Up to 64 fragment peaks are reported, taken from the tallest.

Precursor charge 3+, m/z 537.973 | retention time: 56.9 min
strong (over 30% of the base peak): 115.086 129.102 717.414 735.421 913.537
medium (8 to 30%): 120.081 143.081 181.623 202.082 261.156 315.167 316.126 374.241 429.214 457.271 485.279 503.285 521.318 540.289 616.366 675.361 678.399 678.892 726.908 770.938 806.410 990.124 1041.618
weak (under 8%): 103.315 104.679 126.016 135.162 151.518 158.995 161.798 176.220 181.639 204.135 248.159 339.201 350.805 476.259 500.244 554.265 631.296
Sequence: AANSNLKPVTLELGGK
How sure: high
Molecular formula: C70H122N20O23
Share of listed intensity explained: 69%
Bond coverage: 11 of 15
Precursor neutral mass: 1610.897 Da
Cleavage: one end was not made by the enzyme
Peak identities:
204.135	y2
261.156	y3
374.241	y4
503.285	y5
616.366	y6
717.414	y7
913.537	y9
457.271	y9^2
521.318	y10^2
678.399	y13^2
735.421	y14^2
770.938	y15^2
143.081	b2
129.102	y1-H2O
726.908	y14-NH3^2
115.086	a2
202.082	internal NS
315.167	internal SNL
316.126	internal NSN

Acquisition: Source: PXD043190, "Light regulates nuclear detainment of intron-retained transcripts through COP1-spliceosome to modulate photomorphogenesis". Organism of origin: Arabidopsis thaliana. The sample: genotype: DCS2 overexpression (YFP tag); treatment: immunoprecipitation bait DCS2 (YFP tag). Digest: trypsin. Spectra from Orbitrap Fusion, fragmentation method HCD.